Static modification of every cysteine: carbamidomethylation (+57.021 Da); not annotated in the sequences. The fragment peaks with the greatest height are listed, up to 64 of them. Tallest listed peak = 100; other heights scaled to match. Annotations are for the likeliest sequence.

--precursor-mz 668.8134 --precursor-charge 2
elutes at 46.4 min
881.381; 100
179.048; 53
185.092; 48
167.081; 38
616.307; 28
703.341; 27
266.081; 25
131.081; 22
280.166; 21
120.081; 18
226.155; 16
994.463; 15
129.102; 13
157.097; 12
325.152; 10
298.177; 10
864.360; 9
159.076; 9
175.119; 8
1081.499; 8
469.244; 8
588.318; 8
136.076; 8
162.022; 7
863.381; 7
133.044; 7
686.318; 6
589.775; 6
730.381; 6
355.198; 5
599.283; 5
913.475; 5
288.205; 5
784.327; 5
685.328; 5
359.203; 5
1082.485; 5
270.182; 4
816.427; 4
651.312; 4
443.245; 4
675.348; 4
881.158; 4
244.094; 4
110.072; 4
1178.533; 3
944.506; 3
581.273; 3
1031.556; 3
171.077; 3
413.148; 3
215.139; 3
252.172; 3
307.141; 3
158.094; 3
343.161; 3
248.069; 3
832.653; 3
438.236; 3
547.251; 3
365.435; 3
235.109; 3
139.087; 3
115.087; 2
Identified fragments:
- y1, 179.048
- y2, 266.081
- y3, 413.148
- y6, 784.327
- y7, 881.381
- y8, 994.463
- y9, 1081.499
- y10^2, 589.775
- b2, 159.076
- b4, 343.161
- y2-18, 248.069
- y7-18, 863.381
- y7-17, 864.360
- y10-17^2, 581.273
- b4-18, 325.152
- b5-18, 438.236
- a2, 131.081
- int. PS-28, 157.097
- int. PS-18, 167.081
- int. PS, 185.092
- int. PK, 226.155
- int. FS, 235.109
- int. EN, 244.094
- int. PSI-18, 280.166
- int. PSI, 298.177
- int. PKE, 355.198
- int. PKENF, 616.307
- int. PKENFS, 703.341
- imm. F, 120.081
- imm. C(cam), 133.044
Sequence: SAPSIPKENFSC, 99%
Formula: C57H89N15O20S
Calculated monoisotopic mass: 1335.6129 Da
Matched intensity: 77%
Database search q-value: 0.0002
From protein: Malate dehydrogenase, cytoplasmic (MDH1, P40925)
Position in protein: 143-154
Protein's organism: Homo sapiens
Residues whose order the peaks leave open: S1-A2, K7-N9

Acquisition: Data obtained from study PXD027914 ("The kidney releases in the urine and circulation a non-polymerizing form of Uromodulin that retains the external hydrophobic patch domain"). The sample was obtained from Homo sapiens. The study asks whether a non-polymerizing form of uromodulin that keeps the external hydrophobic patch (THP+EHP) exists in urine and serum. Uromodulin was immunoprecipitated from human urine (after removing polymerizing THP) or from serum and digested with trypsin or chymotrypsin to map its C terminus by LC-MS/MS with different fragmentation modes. Conditions of this sample: material: urine; method: Orbitrap Exploris 480, FAIMS 3 compensation voltages, 180 min gradient. Proteins were digested with trypsin. Fragmentation technique: HCD.